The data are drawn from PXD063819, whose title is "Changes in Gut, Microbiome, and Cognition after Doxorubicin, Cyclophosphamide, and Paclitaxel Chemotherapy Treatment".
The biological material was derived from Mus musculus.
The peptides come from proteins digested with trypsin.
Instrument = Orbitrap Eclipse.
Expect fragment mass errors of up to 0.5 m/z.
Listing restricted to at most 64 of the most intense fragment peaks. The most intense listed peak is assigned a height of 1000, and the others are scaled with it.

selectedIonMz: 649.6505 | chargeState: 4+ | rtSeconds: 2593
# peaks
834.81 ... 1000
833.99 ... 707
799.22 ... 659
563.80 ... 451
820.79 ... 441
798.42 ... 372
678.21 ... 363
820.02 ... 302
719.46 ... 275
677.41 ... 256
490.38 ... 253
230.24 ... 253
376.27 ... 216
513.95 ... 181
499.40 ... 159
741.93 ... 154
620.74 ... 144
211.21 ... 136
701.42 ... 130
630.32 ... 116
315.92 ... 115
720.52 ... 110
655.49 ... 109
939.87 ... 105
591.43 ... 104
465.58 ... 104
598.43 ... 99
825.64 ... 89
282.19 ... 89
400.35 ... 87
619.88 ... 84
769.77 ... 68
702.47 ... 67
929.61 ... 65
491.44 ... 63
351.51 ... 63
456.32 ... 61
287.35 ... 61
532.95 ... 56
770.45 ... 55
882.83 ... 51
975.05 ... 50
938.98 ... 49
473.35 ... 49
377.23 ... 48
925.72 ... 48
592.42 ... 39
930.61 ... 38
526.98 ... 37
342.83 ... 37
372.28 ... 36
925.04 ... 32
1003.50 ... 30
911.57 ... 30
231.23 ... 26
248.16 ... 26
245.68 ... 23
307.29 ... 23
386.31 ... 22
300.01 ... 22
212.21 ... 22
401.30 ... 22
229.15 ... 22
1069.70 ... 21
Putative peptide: (tmt)-GIVVGIK(tmt)LDQGGAPLAGTNK(tmt) [99%]
Mods: a TMT 6/10/11-plex tag on the N-terminus, a TMT 6/10/11-plex tag on K7 and a TMT 6/10/11-plex tag on K20; Formula: C108[13C]12H206N27[15N]3O32; Calculated mass: 2594.5728 Da; Mass error: +0.0 ppm; Bonds covered: 15 of 19; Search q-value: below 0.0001; Source protein: Fructose-bisphosphate aldolase B (Aldob, Q91Y97); Location: 102-121; Organism: Mus musculus; Precursor neutral mass: 2594.573 Da; Order not fixed by the main ion series: G1-I2, I6-K7, A16-G17
Peak annotations: y1 +K(tmt) (376.27), y2 +N (490.38), y2²⁺ (245.68), y3 +T (591.43), y5 +AG (719.46), y7 +PL (929.61), y7²⁺ (465.58), b2 +(tmt)-GI (400.35), b3 +V (499.40), b4 +V (598.43), b5 +G (655.49), b7²⁺ +IK(tmt) (563.80), b8²⁺ +L (619.88), b9²⁺ +D (677.41), b10²⁺ +Q (741.93), b12²⁺ +GG (798.42), b13²⁺ +A (833.99), b14²⁺ +P (882.83), y2-NH3 (473.35), y5-H2O (701.42), y7-H2O (911.57), a2 (372.28), y1 isotope (377.23), b2 isotope (401.30), y2 isotope (491.44), y3 isotope (592.42), y5 isotope (720.52), y7 isotope (930.61)